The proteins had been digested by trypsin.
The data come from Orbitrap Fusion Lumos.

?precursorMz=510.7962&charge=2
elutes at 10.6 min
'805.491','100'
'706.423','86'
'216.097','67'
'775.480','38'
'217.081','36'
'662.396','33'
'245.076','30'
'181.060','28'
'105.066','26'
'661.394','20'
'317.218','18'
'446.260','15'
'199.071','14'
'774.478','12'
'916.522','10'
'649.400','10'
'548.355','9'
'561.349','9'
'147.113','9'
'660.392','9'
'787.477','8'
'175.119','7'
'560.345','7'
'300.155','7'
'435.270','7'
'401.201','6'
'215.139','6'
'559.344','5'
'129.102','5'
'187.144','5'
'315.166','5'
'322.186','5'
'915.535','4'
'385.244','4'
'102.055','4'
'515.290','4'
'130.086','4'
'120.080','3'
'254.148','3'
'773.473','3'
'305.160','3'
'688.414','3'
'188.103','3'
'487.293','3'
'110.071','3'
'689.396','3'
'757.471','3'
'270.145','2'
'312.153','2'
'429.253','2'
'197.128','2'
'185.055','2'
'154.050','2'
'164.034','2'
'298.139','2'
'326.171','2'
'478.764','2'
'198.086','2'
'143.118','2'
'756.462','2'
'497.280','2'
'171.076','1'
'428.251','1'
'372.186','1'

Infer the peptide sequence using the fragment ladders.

The uncharged mass of the precursor at m/z 510.7962 (2+) is 1019.578 Da.

y series, C-terminal end first, starting from the mass of water plus a proton (19.018):
y1 175.119: +156.101 = R
y2 322.186: +147.067 = F
y3 435.270: +113.084 = L/I
y4 548.355: +113.085 = L/I
y5 649.400: +101.045 = T
y6 706.423: +57.023 = G
y7 805.491: +99.068 = V
From the last y ion to the intact peptide (MH+): 215.09 = a gap that fits N + T, or Q + S (order open)

Here is the b series, read from the N-terminus and starting from a proton (1.007):
b2 216.097: +215.090 = a gap that fits N + T, or Q + S (order open)
b3 315.166: +99.069 = V
b4 372.186: +57.020 = G

Reading, N- to C-terminus: {215.090}VGTLLFR (unresolved stretches are given as masses). L = Leu or Ile.

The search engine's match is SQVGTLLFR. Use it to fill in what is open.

215.090 Da is SQ, whose residues add up to 215.091.
The peptide's calculated mass is 1019.576 Da.

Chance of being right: 99%
Fragment matches: 120.08 F immonium, 175.12 y1, 187.14 int(TL-CO), 188.10 a2, 197.13 int(TL-H2O), 198.09 b2-H2O, 199.07 b2-NH3, 215.14 int(TL), 216.10 b2, 298.14 b3-NH3, 305.16 y2-NH3, 315.17 b3, 322.19 y2, 372.19 b4, 385.24 int(GTLL), 435.27 y3, 548.36 y4, 649.40 y5, 688.41 y6-H2O, 689.40 y6-NH3, 706.42 y6, 787.48 y7-H2O, 805.49 y7, 915.54 y8-H2O, 916.52 y8-NH3